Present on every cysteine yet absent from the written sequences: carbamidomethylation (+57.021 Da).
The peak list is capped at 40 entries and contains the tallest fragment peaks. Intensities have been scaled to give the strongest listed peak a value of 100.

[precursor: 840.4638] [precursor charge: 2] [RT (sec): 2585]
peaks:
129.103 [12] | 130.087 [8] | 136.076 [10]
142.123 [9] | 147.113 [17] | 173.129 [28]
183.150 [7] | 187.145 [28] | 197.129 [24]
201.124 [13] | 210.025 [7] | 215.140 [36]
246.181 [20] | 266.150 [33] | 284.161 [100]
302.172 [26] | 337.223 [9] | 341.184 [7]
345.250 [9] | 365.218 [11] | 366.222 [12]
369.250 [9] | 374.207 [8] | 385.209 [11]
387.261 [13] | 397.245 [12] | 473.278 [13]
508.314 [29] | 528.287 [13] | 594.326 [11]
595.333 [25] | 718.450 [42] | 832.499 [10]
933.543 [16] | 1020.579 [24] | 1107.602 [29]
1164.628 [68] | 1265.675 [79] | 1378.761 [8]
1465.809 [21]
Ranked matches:
- ITSITGSSTNPIYVVK (0.99)
Mods: none; Elemental formula: C75H126N18O25; Theoretical neutral mass: 1678.9142 Da; Mass error: -0.7 ppm; Intensity explained: 77%; Backbone bonds with an ion: 13 of 15; From protein: Tudor domain-containing protein (FUG_LOCUS771, A0A2H3FQH1); Species: Gibberella zeae; Observed mass: 1678.913 Da; Stretches of unproven order: I1-T2, P11-I12
Assignments: b3-H2O at 284.161, y12 at 1265.675, y11 at 1164.628, y6 at 718.450, b2 at 215.140, y10 at 1107.602, y4 at 508.314, a2 at 187.145, internal SI-CO at 173.129, b3 at 302.172, b2-H2O at 197.129, y9 at 1020.579, y2 at 246.181, y1 at 147.113, y8 at 933.543, internal PIYV at 473.278, internal SI at 201.124, b4-H2O at 397.245, y1-H2O at 129.103, imm Y at 136.076, y7 at 832.499, y3 at 345.250, internal PIY at 374.207, y13 at 1378.761, y1-NH3 at 130.087

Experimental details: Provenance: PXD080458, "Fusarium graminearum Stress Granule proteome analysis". The biological source of the sample is Fusarium graminearum. Experimental condition: extract: stress granule-enriched fraction. Enzyme used for proteolysis: trypsin. The mass spectrometer used for acquisition was Q Exactive.